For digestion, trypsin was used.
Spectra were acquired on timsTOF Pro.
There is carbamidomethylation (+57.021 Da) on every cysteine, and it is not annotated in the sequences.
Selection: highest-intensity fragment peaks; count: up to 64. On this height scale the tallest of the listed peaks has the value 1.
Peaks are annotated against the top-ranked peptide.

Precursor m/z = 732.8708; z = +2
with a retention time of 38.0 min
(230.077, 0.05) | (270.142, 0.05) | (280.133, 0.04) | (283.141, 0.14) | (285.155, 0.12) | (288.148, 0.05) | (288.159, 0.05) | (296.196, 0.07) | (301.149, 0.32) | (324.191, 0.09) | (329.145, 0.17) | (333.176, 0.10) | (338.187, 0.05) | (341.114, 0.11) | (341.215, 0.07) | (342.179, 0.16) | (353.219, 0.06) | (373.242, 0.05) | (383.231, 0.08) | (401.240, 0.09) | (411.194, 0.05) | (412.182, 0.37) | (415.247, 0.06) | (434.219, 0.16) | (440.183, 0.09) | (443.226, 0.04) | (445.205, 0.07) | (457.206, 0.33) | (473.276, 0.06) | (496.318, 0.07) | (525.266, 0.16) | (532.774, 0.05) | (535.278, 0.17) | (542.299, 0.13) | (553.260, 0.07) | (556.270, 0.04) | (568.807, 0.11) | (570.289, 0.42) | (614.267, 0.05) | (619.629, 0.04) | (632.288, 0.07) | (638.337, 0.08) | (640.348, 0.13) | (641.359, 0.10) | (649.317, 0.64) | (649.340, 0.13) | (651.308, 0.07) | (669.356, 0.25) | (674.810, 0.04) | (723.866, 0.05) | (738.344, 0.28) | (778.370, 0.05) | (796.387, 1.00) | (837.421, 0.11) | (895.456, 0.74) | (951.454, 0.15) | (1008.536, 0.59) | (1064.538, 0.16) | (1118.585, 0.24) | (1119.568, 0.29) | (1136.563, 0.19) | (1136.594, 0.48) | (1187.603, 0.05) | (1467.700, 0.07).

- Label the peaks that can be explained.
  y3 333.176; y4 434.219; y5 535.278; y6 649.317; y7 796.387; y8 895.456; y9 1008.536; y10 1136.594; y10^2 568.807; b3 230.077; b4 329.145; b5 457.206; b6 570.289; b7 669.356; y6-NH3 632.288; y7-H2O 778.370; y10-H2O 1118.585; y10-NH3 1119.568; y12-NH3^2 638.337; b5-NH3 440.183; b6-NH3 553.260; a4 301.149; a7 641.359; p-H2O^2 723.866; internal GVQ 285.155; internal GGVQ 342.179

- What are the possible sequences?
  N(deam)GGVQLVFNTTEGK
Estimated confidence: 95%